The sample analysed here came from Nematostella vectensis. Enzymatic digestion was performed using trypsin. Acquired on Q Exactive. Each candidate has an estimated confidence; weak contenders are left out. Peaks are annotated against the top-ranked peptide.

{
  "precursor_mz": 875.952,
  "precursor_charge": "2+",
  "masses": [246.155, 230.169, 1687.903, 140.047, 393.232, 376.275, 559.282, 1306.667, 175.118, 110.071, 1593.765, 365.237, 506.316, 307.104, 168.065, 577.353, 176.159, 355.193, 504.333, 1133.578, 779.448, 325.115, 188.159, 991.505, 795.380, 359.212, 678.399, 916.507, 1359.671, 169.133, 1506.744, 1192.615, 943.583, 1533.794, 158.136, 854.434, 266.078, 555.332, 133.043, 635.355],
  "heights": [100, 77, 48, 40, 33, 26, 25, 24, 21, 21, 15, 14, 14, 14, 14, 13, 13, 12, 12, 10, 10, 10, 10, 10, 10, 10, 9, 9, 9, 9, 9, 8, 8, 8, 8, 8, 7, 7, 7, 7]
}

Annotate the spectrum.
175.118 [y1] | 246.155 [y2] | 559.282 [y5] | 393.232 [b1] | 506.316 [b2] | 577.353 [b3] | 678.399 [b4] | 779.448 [b5] | 916.507 [b6] | 1192.615 [b8] | 365.237 [a1] | 110.071 [imm. H] | 230.169 [whole tag]

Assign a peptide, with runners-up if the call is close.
{"[TMT6plex]-YLATTHFEPTDAR": "confident, 99%"}

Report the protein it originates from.
Aminopeptidase (NEMVEDRAFT_v1g102784, A7S394), residues 133 to 145.

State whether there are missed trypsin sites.
No missed cleavages.

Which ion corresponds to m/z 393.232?
m/z 393.232 is assigned as b1, that is, the first residue (Y), charge 1+.